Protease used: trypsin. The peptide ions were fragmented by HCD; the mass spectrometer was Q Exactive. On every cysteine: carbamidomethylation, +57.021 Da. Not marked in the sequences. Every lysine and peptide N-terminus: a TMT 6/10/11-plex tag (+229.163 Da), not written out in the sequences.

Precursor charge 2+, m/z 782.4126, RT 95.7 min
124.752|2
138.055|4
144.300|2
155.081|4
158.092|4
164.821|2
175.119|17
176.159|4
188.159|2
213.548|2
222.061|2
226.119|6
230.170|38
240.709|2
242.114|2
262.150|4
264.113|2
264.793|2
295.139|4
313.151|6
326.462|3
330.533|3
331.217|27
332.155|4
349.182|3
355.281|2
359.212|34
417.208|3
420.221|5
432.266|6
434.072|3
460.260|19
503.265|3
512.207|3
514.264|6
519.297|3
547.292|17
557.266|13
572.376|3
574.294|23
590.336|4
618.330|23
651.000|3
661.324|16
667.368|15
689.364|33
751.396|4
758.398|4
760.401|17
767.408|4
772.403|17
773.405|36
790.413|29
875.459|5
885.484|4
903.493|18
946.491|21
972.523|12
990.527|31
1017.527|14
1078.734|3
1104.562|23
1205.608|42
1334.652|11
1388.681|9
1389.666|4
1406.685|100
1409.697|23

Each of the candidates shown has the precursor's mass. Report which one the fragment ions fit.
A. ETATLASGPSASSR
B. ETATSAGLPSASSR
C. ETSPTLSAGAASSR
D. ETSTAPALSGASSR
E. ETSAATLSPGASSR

ETSAATLSPGASSR, listed as E. The number of matched b and y ions is 10 for A, 9 for B, 10 for C, 10 for D and 19 for E.

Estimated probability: 0.99
Annotation: int(PG) 155.081, y(1)-NH3 158.092, y(1) 175.119, int(PGA) 226.119, cleaved tag 230.170, int(SPG) 242.114, y(2) 262.150, int(SPGA) 313.151, a(1) 331.217, y(3)-NH3 332.155, y(3) 349.182, b(1) 359.212, y(4) 420.221, a(2) 432.266, b(2) 460.260, a(3) 519.297, b(3) 547.292, y(6)-NH3 557.266, y(6) 574.294, a(4) 590.336, b(4) 618.330, y(7) 661.324, b(5) 689.364, b(6)-H2O 772.403, precursor-H2O 2+ 773.405, b(6) 790.413, y(9) 875.459, b(7)-H2O 885.484, b(7) 903.493, y(10) 946.491, b(8)-H2O 972.523, b(8) 990.527, y(11) 1017.527, y(12) 1104.562, y(13) 1205.608